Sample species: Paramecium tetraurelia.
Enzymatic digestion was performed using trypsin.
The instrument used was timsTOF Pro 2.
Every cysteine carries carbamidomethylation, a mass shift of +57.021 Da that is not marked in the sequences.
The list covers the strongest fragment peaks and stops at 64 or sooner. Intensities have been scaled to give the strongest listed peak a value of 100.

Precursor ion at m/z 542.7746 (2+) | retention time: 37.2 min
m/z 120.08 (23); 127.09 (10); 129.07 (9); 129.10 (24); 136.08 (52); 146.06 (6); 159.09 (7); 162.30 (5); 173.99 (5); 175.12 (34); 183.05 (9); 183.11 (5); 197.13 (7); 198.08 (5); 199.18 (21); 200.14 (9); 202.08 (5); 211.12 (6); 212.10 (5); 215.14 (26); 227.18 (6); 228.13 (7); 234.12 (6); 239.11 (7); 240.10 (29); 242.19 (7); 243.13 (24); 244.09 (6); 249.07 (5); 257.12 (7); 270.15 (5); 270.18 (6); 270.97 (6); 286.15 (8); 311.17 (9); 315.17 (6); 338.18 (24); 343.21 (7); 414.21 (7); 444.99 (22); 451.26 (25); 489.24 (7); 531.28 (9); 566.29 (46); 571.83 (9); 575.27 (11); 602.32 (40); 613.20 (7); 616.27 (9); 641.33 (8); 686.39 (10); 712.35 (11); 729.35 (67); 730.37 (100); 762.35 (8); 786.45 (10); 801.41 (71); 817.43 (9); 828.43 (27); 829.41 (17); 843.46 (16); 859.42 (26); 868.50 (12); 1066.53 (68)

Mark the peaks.
175.12 (y1), 338.18 (y2), 451.26 (y3), 566.29 (y4), 729.35 (y5), 828.43 (y6), 257.12 (b2), 239.11 (b2-H2O), 240.10 (b2-NH3), 616.27 (b5-H2O), 136.08 (immonium Y)

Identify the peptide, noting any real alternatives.
#1 QQVYDIYR, probability 99%

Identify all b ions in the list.
b2.

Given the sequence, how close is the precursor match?
Theoretical m/z 542.7747; mass error -0.2 ppm.

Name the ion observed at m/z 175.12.
Assignment for m/z 175.12: y1, i.e. the last residue (R), charge 1+.